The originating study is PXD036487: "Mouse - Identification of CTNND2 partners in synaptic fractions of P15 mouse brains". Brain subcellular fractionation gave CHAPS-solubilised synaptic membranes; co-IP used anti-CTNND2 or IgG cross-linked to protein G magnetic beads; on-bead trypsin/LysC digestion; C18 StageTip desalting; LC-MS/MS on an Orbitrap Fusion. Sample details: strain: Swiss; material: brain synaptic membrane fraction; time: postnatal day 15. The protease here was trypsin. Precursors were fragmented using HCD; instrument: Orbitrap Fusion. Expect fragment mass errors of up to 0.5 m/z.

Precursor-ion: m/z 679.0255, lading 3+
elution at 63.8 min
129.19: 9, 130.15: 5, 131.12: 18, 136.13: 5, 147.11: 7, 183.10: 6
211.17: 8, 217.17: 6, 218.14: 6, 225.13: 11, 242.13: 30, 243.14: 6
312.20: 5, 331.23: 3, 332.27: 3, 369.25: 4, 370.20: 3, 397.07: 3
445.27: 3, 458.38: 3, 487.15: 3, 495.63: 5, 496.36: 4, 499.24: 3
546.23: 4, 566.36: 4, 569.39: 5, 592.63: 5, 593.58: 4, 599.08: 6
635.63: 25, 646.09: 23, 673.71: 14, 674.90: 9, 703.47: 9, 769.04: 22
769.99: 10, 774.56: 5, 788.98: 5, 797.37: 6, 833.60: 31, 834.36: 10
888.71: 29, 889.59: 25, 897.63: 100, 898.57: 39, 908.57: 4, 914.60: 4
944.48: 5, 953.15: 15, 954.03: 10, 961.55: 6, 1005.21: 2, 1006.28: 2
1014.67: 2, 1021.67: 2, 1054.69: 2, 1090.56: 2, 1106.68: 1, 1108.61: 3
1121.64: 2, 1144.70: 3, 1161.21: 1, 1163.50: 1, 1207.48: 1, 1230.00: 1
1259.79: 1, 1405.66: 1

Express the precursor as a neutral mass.
Neutral mass = 3 × (m/z − 1.00728) = 2034.055 Da.

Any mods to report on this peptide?
No.

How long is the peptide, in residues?
Number of residues: 17.

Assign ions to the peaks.
y1-H2O+ (129.19) | y1+ (147.11) | y2+ (218.14) | b2-NH3+ (225.13) | b2+ (242.13) | y3+ (331.23) | y8++ (495.63) | b4+ (499.24) | y11++ (646.09) | y12++ (703.47) | y13++ (769.04) | b13++ (788.98) | y14++ (833.60) | y15-H2O++ (888.71) | y15++ (897.63) | y16++ (961.55) | y9+ (1090.56) | y12+ (1405.66)

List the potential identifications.
LQQEMDSLTFRNLQLAK [very strong]

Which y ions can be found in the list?
y1, y2, y3, y8, y9, y11, y12, y13, y14, y15 and y16.

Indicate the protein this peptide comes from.
Protein phosphatase 1 regulatory subunit 21 (Ppp1r21, Q3TDD9), residues 55 to 71.

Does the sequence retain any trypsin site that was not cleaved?
Missed after R11; count 1.

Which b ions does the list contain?
b2, b4 and b13.